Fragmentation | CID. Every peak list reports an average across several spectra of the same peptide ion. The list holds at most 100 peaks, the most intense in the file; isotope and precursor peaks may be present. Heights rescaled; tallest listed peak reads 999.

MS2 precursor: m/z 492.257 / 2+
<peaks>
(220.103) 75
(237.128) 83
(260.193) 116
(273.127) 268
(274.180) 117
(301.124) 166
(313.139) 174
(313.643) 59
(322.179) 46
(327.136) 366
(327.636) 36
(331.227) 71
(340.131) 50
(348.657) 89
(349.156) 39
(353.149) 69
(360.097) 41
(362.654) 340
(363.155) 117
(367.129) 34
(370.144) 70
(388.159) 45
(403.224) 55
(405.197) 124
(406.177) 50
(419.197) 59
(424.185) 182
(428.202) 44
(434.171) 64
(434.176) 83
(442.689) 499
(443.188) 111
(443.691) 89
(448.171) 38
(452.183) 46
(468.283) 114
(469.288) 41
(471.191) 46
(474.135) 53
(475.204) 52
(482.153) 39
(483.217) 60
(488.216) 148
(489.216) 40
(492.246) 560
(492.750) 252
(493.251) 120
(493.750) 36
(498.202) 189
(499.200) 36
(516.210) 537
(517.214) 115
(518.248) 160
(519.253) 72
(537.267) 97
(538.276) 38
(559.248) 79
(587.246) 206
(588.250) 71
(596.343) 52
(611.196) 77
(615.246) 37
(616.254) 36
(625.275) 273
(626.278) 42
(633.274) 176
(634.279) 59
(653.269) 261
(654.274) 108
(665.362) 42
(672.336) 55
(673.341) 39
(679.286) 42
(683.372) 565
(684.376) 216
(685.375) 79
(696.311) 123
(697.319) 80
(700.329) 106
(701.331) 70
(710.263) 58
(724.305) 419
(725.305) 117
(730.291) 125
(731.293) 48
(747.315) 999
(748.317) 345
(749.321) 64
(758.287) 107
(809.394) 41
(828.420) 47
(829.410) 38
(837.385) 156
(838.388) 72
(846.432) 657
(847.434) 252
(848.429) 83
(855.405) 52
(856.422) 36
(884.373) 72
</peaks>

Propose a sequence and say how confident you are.
HYSQHAIK - high

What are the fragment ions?
y(2): 260.193
y(3): 331.227
y(4): 468.283
y(5): 596.343
y(6): 683.372
y(7): 846.432
b(2): 301.124
b(3): 388.159
b(4): 516.210
b(5): 653.269
b(5)++: 327.136
b(6): 724.305
b(6)++: 362.654
b(7): 837.385
b(7)++: 419.197
y(6)-H2O: 665.362
y(7)-H2O: 828.420
y(7)-NH3: 829.410
b(3)-H2O: 370.144
b(4)-H2O: 498.202
a(2): 273.127
a(4): 488.216
a(5): 625.275
a(6): 696.311
a(7): 809.394
prec++: 492.246
internal HAI: 322.179
internal SQH: 353.149
internal SQHA: 424.185
b(5)++ 13C: 327.636
b(6)++ 13C: 363.155
y(4) 13C: 469.288
a(4) 13C: 489.216
prec++ 13C: 492.750
prec++ 13C2: 493.251
prec++ 13C3: 493.750
b(4)-H2O 13C: 499.200
b(4) 13C: 517.214
a(5) 13C: 626.278
b(5) 13C: 654.274
y(6) 13C: 684.376
y(6) 13C2: 685.375
a(6) 13C: 697.319
b(6) 13C: 725.305
b(7) 13C: 838.388
y(7) 13C: 847.434
y(7) 13C2: 848.429

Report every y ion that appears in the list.
y2, y3, y4, y5, y6 and y7.

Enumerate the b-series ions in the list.
b2, b3, b4, b5, b6 and b7.